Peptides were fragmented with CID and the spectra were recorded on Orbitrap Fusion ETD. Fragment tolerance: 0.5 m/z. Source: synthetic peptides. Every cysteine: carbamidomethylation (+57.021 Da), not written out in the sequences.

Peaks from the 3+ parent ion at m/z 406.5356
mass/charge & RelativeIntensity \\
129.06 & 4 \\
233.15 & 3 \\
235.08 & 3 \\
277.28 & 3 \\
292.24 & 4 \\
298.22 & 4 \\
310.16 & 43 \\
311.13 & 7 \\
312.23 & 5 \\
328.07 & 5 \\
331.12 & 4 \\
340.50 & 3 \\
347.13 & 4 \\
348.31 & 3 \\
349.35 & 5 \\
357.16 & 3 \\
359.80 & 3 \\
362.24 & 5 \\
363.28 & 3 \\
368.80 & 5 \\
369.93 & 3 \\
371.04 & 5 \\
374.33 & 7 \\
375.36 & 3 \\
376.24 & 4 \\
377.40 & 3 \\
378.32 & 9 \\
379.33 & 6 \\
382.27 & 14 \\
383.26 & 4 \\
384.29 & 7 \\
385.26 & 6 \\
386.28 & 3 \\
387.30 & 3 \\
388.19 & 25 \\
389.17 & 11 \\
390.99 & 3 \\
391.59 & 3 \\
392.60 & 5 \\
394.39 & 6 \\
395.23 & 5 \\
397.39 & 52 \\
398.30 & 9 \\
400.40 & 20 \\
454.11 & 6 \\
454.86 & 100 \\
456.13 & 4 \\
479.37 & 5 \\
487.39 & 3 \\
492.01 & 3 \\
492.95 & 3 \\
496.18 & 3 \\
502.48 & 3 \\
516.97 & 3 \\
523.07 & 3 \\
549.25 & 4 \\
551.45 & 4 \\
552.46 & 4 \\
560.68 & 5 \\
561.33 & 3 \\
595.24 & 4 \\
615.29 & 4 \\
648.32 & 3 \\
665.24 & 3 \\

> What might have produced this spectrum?
PYGHPAGIDYK - 99%

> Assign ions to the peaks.
ion	m/z
y(2)	310.16
y(7)^2	382.27
b(8)-H2O^2	388.19
b(8)^2	397.39
b(9)^2	454.86
y(5)	595.24

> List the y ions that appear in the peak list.
y2, y5 and y7.

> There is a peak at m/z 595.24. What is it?
m/z 595.24 is due to y(5), that is, the last 5 residues (GIDYK), charge 1+.

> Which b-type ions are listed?
b8 and b9.